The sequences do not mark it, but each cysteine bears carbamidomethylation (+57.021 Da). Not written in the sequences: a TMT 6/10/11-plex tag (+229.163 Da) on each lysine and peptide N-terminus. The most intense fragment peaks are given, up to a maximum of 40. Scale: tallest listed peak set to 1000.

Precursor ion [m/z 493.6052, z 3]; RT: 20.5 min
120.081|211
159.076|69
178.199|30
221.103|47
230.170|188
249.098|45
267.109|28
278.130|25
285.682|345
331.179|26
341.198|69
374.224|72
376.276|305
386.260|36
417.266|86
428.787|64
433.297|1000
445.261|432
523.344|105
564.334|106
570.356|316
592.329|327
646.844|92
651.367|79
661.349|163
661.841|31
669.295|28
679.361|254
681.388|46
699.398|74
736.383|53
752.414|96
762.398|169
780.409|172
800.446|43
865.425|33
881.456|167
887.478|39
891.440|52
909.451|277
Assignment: GSAFSTEHGK [0.99]
Chemical formula: C59[13C]8H105N15[15N]2O20
Intensity explained: 90%
Bond coverage: 8 of 9
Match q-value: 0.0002
Order not shown by the fragments: G1-S2
Fragment matches: 376.276 -> y1, 433.297 -> y2, 570.356 -> y3, 285.682 -> y3^2, 699.398 -> y4, 800.446 -> y5, 887.478 -> y6, 374.224 -> b2, 445.261 -> b3, 592.329 -> b4, 679.361 -> b5, 780.409 -> b6, 909.451 -> b7, 681.388 -> y4-H2O, 341.198 -> y4-H2O^2, 661.349 -> b5-H2O, 762.398 -> b6-H2O, 891.440 -> b7-H2O, 417.266 -> a3, 564.334 -> a4, 651.367 -> a5, 752.414 -> a6, 881.456 -> a7, 159.076 -> internal SA, 249.098 -> internal EH-H2O, 267.109 -> internal EH, 120.081 -> imm F, 230.170 -> intact tag

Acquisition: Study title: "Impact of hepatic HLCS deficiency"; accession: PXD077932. Organism: Mus musculus. Sample details: run type: fraction series; material: liver; genotype: Hlcs floxed; time: 24 h fasted; tmt mix: eGFP-injected control and iCre-injected Hlcs liver knockout; fraction: 2. The protease here was trypsin. Fragmentation by HCD; spectra measured on Orbitrap Fusion Lumos.